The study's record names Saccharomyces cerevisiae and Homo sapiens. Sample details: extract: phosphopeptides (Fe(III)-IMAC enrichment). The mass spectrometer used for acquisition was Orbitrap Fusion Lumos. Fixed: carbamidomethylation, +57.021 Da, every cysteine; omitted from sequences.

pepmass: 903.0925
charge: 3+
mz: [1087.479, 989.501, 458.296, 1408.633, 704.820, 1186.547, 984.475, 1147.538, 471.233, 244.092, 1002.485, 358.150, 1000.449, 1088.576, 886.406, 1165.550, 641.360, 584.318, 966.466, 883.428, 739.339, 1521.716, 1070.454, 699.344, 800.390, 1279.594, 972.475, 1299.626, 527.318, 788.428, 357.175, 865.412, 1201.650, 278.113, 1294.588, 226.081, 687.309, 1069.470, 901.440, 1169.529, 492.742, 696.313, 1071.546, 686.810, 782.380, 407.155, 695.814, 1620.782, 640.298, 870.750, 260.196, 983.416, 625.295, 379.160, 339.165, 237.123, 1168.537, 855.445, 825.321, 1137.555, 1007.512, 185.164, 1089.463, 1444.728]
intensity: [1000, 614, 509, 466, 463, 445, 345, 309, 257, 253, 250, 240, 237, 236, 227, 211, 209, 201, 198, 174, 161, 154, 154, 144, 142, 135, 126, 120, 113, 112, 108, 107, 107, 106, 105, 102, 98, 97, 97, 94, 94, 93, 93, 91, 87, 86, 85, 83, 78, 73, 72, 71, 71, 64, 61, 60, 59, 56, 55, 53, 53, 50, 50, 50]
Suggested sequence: GYHIIDTTTYNELVSNFNS(+79.97)PTLK (99%)
Monoisotopic mass: 2706.2578 Da
Precursor mass error: -0.8 ppm
Bonds covered: 18 of 22
Stretches of unproven order: G1-H3, P20-T21, L22-K23
Annotated peaks: 226.08 -> internal-NE-18, 244.09 -> internal-NE, 260.20 -> y2, 278.11 -> internal-YN, 339.17 -> internal-NEL-18, 357.18 -> internal-NEL, 358.15 -> b3, 379.16 -> internal-TYN, 407.16 -> internal-YNE, 458.30 -> y4, 471.23 -> b4, 492.74 -> b9-18^2+, 527.32 -> y5-98, 584.32 -> b5, 625.30 -> y5, 640.30 -> b11^2+, 641.36 -> y6-98, 695.81 -> b12-18^2+, 696.31 -> b12-17^2+, 699.34 -> b6, 704.82 -> b12^2+, 739.34 -> y6, 782.38 -> b7-18, 788.43 -> y7-98, 800.39 -> b7, 883.43 -> b8-18, 886.41 -> y7, 901.44 -> b8, 983.42 -> y8-17, 984.48 -> b9-18, 989.50 -> y9-98, 1000.45 -> y8, 1002.49 -> b9, 1069.47 -> y9-18, 1070.45 -> y9-17, 1087.48 -> y9, 1088.58 -> y10-98, 1137.56 -> a10, 1147.54 -> b10-18, 1165.55 -> b10, 1168.54 -> y10-18, 1169.53 -> y10-17, 1186.55 -> y10, 1201.65 -> y11-98, 1279.59 -> b11, 1299.63 -> y11, 1408.63 -> b12, 1444.73 -> y13-98, 1521.72 -> b13, 1620.78 -> b14